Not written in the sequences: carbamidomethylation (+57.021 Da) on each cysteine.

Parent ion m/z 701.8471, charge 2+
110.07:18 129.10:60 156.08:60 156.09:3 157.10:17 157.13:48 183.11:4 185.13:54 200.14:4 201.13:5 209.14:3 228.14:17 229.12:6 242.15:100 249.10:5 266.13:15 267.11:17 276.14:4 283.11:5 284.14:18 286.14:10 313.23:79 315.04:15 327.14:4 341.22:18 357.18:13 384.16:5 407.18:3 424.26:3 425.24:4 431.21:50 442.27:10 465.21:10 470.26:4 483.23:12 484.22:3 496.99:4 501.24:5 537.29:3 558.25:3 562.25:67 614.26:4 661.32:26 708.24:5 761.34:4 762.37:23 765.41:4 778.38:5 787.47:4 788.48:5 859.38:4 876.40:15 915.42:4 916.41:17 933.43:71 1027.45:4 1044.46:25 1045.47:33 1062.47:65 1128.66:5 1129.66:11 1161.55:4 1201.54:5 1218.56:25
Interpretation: LAGVEGNTVMFQH 0.99
Elemental formula: C61H95N17O19S | Calculated mass: 1401.6711 Da | Precursor mass error: +6.1 ppm | Bonds covered: 11 of 12 | Measured neutral mass: 1401.680 Da
Fragment matches:
242.15,b3
313.23,a4
933.43,y8
562.25,y4
1062.47,y9
129.10,GV-28 internal
156.08,y1
185.13,b2
431.21,y3
157.13,a2
661.32,y5
1044.46,y9-18
1218.56,y11
762.37,y6
341.22,b4
110.07,imm. H
284.14,y2
267.11,y2-17
228.14,AGV internal
157.10,GV internal
876.40,y7
266.13,y2-18
357.18,AGVE internal
442.27,a5
286.14,GVE internal
229.12,VE internal
1201.54,y11-17
201.13,TV internal
470.26,b5
1161.55,y10
276.14,FQ internal
183.11,TV-18 internal
915.42,y8-18
859.38,y7-17
407.18,MFQ internal

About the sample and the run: Organism: Homo sapiens. Fragmentation method: HCD.